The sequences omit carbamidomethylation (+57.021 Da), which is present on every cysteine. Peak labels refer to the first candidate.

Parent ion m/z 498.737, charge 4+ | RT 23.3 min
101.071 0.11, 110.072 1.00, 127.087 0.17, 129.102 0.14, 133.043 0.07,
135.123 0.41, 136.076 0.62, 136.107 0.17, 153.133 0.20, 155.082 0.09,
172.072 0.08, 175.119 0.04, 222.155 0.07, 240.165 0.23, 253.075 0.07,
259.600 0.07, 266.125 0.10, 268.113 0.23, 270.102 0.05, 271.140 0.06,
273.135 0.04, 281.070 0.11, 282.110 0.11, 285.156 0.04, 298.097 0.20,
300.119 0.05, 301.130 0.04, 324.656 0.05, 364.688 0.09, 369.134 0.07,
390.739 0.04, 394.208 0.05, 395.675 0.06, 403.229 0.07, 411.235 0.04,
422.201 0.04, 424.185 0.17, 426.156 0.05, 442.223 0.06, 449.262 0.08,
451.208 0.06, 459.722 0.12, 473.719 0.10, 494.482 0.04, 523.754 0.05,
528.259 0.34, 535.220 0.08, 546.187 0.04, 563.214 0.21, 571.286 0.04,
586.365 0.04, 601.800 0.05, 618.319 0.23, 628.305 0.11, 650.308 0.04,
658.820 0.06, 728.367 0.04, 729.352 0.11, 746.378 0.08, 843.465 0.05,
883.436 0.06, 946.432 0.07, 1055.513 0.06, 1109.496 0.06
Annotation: {"Imm-H": 110.072, "Imm-Y": 136.076, "y1-H2O": 135.123, "int. VYHQ": 528.259, "y6": 618.319, "y2": 240.165, "b5": 563.214, "b2": 298.097, "y1": 153.133, "b8++": 424.185, "y1-NH3": 136.107, "Imm-Q": 101.071, "y7-NH3": 729.352, "b5++": 282.110, "int. HQ": 266.125, "b9++": 473.719, "y7-H2O++": 364.688, "a5": 535.220, "y7": 746.378, "int. NG": 172.072, "y3": 403.229, "a1": 133.043, "y2-H2O": 222.155, "b3": 369.134, "b9": 946.432, "b7++": 395.675, "b10": 1109.496, "y8++": 442.223, "int. NGV": 271.140, "y8": 883.436, "y12++": 658.820, "y9++": 523.754, "y11++": 601.800, "b4": 426.156, "a2": 270.102, "int. YH": 301.130, "int. LNG": 285.156, "int. YH-CO": 273.135, "y12-NH3++": 650.308, "y7-H2O": 728.367, "prec-NH3++++": 494.482}
Rank 1: CHAGHLNGVYHQGGTYSK[+6.0201]
ID confidence: 99%
Other possibilities: none found
Modifications: a heavy SILAC label on K18 | Monoisotopic mass: 1990.9164 Da | Bonds covered: 14 of 17 | Source protein: Fibrinogen gamma chain (Fgg, Q8VCM7) | Location: 364-381 | Taxon: Mus musculus | Residues whose order the peaks leave open: C1-H2, G13-T15

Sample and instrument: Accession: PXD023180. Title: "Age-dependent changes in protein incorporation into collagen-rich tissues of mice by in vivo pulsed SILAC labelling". Sample from Mus musculus. Digested with trypsin. Fragmented by HCD.